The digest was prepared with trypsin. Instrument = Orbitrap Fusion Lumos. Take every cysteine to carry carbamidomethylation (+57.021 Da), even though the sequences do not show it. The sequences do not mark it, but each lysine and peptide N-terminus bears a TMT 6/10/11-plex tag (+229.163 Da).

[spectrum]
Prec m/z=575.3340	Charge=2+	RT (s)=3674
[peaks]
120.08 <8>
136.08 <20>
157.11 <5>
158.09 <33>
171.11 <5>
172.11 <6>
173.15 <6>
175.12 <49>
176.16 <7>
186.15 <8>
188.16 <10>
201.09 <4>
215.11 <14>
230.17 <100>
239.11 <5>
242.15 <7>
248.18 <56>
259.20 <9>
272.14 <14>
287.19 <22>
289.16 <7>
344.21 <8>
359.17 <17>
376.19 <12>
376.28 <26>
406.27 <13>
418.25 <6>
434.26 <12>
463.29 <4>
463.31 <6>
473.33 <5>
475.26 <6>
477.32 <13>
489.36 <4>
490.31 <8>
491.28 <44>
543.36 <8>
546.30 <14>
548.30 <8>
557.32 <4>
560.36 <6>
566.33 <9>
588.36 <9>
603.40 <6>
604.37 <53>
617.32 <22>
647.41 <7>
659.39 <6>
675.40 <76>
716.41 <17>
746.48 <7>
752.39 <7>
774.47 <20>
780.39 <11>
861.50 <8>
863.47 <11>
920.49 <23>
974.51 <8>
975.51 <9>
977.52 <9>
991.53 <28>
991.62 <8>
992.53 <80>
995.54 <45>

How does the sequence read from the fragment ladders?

The neutral mass calculated from the precursor m/z 575.3340 and charge 2+ is 1148.653 Da.

The y series goes from the C-terminus, and its starting value is water plus a proton (19.018):
y1 175.12: +156.10 = R
y(n) 289.16: +114.04 = perhaps N, or G + G
y(n) 376.19: +87.03 = S
y(n) 475.26: +99.07 = V
y(n) 546.30: +71.04 = A
y(n) 659.39: +113.09 = L/I
y(n) 716.41: +57.02 = G
y(n) 863.47: +147.06 = F
The whole peptide (MH+) lies 286.19 above the last y ion, matching G with the terminal +229.16

b ions in order from the N-terminus, measured from a proton (1.007):
b1 287.19: +286.18 = G with the terminal +229.16
b2 434.26: +147.07 = F
b3 491.28: +57.02 = G
b4 604.37: +113.09 = L/I
b5 675.40: +71.03 = A
b6 774.47: +99.07 = V
b7 861.50: +87.03 = S
Last b -> MH+ - H2O (whole peptide): 270.15 = maybe N + R; order not shown

These singly charged ions give only part of the sequence: GFGLAVS[gap 114.04]R. L stands for leucine or isoleucine, which have the same mass.

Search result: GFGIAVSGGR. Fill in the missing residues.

- GG: calculated 114.043, observed 114.04
The whole peptide comes to 1148.650 Da, against 1148.653 measured.

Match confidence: 99%
Explained peaks:
230.17 → intact tag
675.40 → b(5)
604.37 → b(4)
175.12 → y(1)
491.28 → b(3)
158.09 → y(1)-17
287.19 → b(1)
774.47 → b(6)
359.17 → y(4)-17
716.41 → y(8)
272.14 → y(3)-17
546.30 → y(6)
215.11 → y(2)-17
406.27 → a(2)
376.19 → y(4)
434.26 → b(2)
863.47 → y(9)
566.33 → prec-18^2+
259.20 → a(1)
861.50 → b(7)
120.08 → F immonium
746.48 → a(6)
289.16 → y(3)
647.41 → a(5)
242.15 → int. GIA
475.26 → y(5)
659.39 → y(7)
157.11 → y(1)-18
171.11 → int. GI
463.29 → a(3)